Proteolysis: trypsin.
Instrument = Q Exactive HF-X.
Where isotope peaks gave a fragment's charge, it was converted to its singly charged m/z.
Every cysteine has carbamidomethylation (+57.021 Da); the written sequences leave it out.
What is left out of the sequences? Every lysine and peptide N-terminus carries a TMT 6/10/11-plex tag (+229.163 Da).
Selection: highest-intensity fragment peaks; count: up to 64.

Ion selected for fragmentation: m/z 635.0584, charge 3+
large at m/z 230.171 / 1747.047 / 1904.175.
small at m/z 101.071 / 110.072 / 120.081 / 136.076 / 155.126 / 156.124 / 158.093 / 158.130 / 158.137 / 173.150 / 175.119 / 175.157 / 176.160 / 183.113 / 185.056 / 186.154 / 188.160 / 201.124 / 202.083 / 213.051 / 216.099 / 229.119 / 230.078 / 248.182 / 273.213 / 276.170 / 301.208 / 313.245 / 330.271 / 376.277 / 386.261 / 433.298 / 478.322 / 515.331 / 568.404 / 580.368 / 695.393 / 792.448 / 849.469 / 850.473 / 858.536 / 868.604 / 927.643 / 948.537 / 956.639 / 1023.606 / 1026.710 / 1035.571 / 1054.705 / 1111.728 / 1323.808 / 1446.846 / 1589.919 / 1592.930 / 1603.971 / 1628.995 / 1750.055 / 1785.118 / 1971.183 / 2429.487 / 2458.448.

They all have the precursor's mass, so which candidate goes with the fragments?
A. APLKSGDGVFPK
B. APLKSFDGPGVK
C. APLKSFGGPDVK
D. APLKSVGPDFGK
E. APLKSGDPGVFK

Candidate D.

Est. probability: 0.99
Assigned peaks: 376.277 = y(1); 433.298 = y(2); 580.368 = y(3); 695.393 = y(4); 792.448 = y(5); 849.469 = y(6); 948.537 = y(7); 1035.571 = y(8); 301.208 = b(1); 868.604 = b(4); 478.322 = b(5)++; 1054.705 = b(6); 1111.728 = b(7); 1323.808 = b(9); 273.213 = a(1); 1026.710 = a(6); 568.404 = internal PLK; 120.081 = imm F; 230.171 = cleaved tag